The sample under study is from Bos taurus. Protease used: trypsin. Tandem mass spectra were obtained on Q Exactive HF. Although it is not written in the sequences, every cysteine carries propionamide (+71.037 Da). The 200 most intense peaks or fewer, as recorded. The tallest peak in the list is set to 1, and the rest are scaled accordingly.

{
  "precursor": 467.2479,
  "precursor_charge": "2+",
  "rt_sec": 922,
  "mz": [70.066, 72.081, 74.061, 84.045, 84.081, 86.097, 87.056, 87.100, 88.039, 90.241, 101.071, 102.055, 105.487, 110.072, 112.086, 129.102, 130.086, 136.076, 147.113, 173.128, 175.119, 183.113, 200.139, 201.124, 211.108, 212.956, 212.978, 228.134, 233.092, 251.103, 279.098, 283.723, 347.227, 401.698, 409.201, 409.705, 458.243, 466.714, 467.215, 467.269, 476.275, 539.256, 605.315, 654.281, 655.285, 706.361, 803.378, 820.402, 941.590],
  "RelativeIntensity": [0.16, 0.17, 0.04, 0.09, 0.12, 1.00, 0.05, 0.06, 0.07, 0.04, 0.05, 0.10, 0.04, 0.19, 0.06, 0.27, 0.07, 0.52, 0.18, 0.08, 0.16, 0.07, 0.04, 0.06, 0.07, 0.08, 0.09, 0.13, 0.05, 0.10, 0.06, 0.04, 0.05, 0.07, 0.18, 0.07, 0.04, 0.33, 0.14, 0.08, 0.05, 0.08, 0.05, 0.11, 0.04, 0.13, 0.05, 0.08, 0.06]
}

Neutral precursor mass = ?
Take the m/z, subtract 1.00728, multiply what remains by 2, and you get 932.481 Da.

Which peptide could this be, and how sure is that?
1) LNTEETVK - 99%

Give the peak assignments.
147.11,y1
347.23,y3
476.28,y4
605.32,y5
706.36,y6
820.40,y7
228.13,b2
129.10,y1-H2O
130.09,y1-NH3
803.38,y7-NH3
401.70,y7-H2O^2
211.11,b2-NH3
200.14,a2
458.24,parent-H2O^2
173.13,internal-TV-CO
183.11,internal-TV-H2O
201.12,internal-TV
72.08,imm. V
74.06,imm. T
84.05,imm. E-H2O
84.08,imm. K-NH3
86.10,imm. L/I
87.06,imm. N
102.06,imm. E
87.10,imm. L/I isotope

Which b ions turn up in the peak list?
b2.

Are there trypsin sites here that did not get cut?
The peptide contains none.

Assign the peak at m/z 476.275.
The ion observed at m/z 476.275 is y4. It represents the last 4 residues (ETVK), charge 1+.

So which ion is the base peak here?
What appears at m/z 86.097 is imm. L/I, namely the immonium ion of leucine or isoleucine.